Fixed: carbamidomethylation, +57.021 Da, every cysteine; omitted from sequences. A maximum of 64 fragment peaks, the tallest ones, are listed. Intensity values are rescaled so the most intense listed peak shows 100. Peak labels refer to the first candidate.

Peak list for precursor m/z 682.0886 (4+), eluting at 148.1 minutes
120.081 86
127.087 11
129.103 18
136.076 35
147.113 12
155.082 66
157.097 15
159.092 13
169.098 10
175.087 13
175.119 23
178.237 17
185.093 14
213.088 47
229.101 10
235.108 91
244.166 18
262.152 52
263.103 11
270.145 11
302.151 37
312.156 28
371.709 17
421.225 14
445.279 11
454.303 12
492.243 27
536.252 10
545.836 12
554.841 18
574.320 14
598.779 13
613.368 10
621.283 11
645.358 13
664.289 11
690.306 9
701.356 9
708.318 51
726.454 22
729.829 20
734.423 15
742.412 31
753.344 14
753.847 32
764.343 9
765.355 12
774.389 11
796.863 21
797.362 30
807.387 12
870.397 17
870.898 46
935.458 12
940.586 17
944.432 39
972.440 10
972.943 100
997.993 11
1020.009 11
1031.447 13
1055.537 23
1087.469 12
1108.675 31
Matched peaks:
y1 147.113
y5 445.279
y6 574.320
y7 645.358
y8 742.412
y8++ 371.709
y11 1055.537
y15++ 774.389
y20++ 1020.009
b2 263.103
y1-H2O 129.103
a2 235.108
internal TPA 270.145
internal PDV 312.156
F immonium 120.081
Y immonium 136.076
Call: DFPDVISGAYIIEVIPDTPAEAGGLK plus a calcium ion in place of two protons (+37.947 Da), site not determined
Est. probability: 0.40
Close rivals: something else (confidence 0.60)

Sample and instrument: The sample originates from Homo sapiens. Sample conditions: material: nucleus pulposus; treatment: ex vivo explant culture with heavy arginine and lysine in hypoxia (1% oxygen); time: 7 days; medium: arginine- and lysine-free alpha-MEM with 10% dialysed FBS, Arg6 and Lys4. The protease here was trypsin. Data were collected with HCD fragmentation on Orbitrap Fusion Lumos.